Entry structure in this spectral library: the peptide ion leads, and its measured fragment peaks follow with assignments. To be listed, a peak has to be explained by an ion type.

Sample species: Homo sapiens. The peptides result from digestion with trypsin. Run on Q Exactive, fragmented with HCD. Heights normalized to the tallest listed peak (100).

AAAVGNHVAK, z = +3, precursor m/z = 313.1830
pico m/z 115.09, int. 100 "a(2)"
pico m/z 625.35, int. 81 "y(6)"
pico m/z 143.08, int. 41 "b(2)"
pico m/z 110.07, int. 26 "Imm-H"
pico m/z 129.10, int. 18 "y(1)-H2O"
pico m/z 84.08, int. 16 "Imm-K-NH3"
pico m/z 422.22, int. 11 "int NHVA"
pico m/z 398.23, int. 11 "y(8)++"
pico m/z 147.11, int. 10 "y(1)"
pico m/z 72.08, int. 8 "Imm-V"
pico m/z 87.06, int. 8 "Imm-N"
pico m/z 454.28, int. 6 "y(4)"
pico m/z 130.09, int. 6 "y(1)-NH3"
pico m/z 608.33, int. 5 "y(6)-NH3"
pico m/z 568.33, int. 4 "y(5)"
pico m/z 304.67, int. 4 "y(6)-NH3++"
pico m/z 228.14, int. 3 "int AVG"
pico m/z 795.45, int. 3 "y(8)"
Chance of being right: 0.99

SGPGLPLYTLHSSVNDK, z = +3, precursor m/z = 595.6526
pico m/z 687.36, int. 100 "y(12)++"
pico m/z 136.08, int. 57 "Imm-Y"
pico m/z 786.38, int. 35 "y(7)"
pico m/z 147.11, int. 35 "y(1)"
pico m/z 129.10, int. 27 "y(1)-H2O"
pico m/z 1163.59, int. 27 "y(10)"
pico m/z 649.32, int. 26 "y(6)"
pico m/z 268.17, int. 23 "int PGL"
pico m/z 1000.51, int. 22 "y(9)"
pico m/z 384.23, int. 21 "a(5)"
pico m/z 299.14, int. 21 "b(4)"
pico m/z 582.29, int. 20 "y(10)++"
pico m/z 130.09, int. 19 "y(1)-NH3"
pico m/z 899.47, int. 18 "y(8)"
pico m/z 376.19, int. 15 "y(3)"
pico m/z 412.22, int. 14 "b(5)"
pico m/z 281.13, int. 13 "b(4)-H2O"
pico m/z 394.21, int. 13 "b(5)-H2O"
pico m/z 562.29, int. 12 "y(5)"
pico m/z 212.11, int. 12 "int GPG"
pico m/z 262.14, int. 12 "y(2)"
pico m/z 678.36, int. 11 "y(12)-H2O++"
pico m/z 638.84, int. 11 "y(11)++"
pico m/z 325.19, int. 11 "int GPGL"
Chance of being right: 0.99